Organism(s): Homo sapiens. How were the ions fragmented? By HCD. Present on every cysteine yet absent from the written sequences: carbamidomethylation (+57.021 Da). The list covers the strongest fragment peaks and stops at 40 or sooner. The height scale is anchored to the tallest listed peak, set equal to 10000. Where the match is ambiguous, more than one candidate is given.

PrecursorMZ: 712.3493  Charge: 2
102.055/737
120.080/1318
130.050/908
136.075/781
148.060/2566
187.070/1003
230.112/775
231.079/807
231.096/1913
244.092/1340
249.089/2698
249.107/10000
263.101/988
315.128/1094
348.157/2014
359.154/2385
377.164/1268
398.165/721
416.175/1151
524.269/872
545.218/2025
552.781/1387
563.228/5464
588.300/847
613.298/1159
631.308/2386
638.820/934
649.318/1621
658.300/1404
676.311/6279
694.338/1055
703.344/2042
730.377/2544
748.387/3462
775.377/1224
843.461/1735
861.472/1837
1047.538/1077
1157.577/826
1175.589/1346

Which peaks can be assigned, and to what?
148.060 [y1], 249.107 [y2], 377.164 [y4], 563.228 [y6], 676.311 [y7], 775.377 [y8], 249.089 [b2], 348.157 [b3], 649.318 [b6], 748.387 [b7], 861.472 [b8], 1047.538 [b10], 1175.589 [b12], 130.050 [y1-H2O], 231.096 [y2-H2O], 359.154 [y4-H2O], 545.218 [y6-H2O], 658.300 [y7-H2O], 231.079 [b2-H2O], 631.308 [b6-H2O], 730.377 [b7-H2O], 843.461 [b8-H2O], 1157.577 [b12-H2O], 703.344 [p-H2O^2], 187.070 [internal GE], 230.112 [internal GAT], 244.092 [internal GEG], 315.128 [internal GEGA], 102.055 [immonium E]

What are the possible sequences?
M[+15.9949]TVSTLVLGEGATE (high, 99%)

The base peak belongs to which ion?
m/z 249.107: y2, the last 2 residues (TE), charge 1+.

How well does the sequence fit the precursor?
The m/z should be 712.3529 in theory, so the error is -5.0 ppm.

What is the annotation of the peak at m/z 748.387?
The peak at m/z 748.387 belongs to b7, i.e. the first 7 residues (MTVSTLV), charge 1+.

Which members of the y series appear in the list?
y1, y2, y4, y6, y7 and y8.